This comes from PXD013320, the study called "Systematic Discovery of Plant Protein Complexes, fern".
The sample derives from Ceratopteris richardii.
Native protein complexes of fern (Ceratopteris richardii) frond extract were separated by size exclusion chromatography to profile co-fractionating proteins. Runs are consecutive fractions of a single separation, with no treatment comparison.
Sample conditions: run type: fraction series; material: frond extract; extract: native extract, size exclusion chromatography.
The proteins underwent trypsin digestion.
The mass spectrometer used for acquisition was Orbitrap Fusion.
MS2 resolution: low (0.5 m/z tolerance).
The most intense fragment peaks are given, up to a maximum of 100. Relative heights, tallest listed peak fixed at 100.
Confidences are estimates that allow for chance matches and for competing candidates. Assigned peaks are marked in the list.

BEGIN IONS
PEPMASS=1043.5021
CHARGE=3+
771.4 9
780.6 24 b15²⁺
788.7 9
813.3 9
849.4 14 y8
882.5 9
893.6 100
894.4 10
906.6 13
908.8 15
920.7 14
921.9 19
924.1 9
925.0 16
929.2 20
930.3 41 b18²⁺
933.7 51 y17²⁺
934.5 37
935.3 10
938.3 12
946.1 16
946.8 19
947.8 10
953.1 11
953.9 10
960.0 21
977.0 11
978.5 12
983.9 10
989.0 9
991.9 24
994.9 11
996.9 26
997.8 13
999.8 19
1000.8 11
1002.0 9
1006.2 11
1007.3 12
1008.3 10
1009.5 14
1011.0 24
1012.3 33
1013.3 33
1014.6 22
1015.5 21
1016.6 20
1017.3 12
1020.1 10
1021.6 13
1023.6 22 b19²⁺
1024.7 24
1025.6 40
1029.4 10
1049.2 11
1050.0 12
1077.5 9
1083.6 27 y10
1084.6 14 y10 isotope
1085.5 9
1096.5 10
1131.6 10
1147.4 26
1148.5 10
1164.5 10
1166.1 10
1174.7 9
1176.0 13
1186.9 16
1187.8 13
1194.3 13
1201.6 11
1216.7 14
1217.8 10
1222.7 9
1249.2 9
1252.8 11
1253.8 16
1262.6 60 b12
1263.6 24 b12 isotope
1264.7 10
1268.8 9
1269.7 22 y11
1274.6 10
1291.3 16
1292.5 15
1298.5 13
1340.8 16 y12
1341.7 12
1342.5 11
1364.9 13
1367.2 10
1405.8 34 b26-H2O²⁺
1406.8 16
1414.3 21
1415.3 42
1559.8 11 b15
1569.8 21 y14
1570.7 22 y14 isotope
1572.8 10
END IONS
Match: GPIENLSDHLADPTVN(deam)NAWAYATQFTPGK, probability 35% / GPIENLSDHLADPTVNN(deam)AWAYATQFTPGK, probability 30% / GPIEN(deam)LSDHLADPTVNNAWAYATQFTPGK, probability 15%
Neutral mass: 3127.484 Da